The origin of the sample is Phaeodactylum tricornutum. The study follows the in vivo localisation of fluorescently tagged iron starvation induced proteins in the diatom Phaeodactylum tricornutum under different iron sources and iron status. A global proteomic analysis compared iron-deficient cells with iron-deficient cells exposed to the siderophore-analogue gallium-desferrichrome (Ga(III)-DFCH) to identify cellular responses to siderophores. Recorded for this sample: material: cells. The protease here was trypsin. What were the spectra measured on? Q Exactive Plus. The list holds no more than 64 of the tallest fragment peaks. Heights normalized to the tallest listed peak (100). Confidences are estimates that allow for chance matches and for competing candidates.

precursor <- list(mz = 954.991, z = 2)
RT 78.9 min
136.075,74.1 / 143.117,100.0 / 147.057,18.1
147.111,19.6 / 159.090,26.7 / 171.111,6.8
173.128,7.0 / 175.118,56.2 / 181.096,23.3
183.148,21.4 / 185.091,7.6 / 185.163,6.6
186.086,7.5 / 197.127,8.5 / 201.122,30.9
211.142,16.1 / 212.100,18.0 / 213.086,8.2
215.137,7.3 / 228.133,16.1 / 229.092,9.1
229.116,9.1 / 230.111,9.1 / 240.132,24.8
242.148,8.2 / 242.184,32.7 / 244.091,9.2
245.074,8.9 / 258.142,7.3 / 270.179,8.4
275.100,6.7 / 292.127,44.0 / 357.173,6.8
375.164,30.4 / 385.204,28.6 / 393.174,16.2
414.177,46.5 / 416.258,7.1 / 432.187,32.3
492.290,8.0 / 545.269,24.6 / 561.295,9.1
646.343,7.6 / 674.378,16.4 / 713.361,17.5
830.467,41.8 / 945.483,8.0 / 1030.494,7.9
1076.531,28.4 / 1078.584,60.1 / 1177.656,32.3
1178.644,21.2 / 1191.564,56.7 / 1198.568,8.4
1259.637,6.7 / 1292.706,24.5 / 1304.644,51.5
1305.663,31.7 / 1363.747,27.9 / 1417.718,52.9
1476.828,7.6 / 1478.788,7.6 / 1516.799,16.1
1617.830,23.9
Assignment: YQTVLLDMDGVLAEVSR, high
Protein match: HAD family hydrolase (PTTT1_LOCUS26798, A0A8J9TE92); Taxon: Phaeodactylum tricornutum; Neutral mass: 1907.967 Da
Ions assigned: {"imm Y": 136.075, "y1": 175.118, "int(GVL)": 270.179, "b2-NH3": 275.100, "b2": 292.127, "b3-H2O": 375.164, "int(DGVL)": 385.204, "b3": 393.174, "y5": 561.295, "y6": 674.378, "y8": 830.467, "y9": 945.483, "y10": 1076.531, "y11": 1191.564, "y12": 1304.644, "y13": 1417.718, "y14": 1516.799, "y15": 1617.830}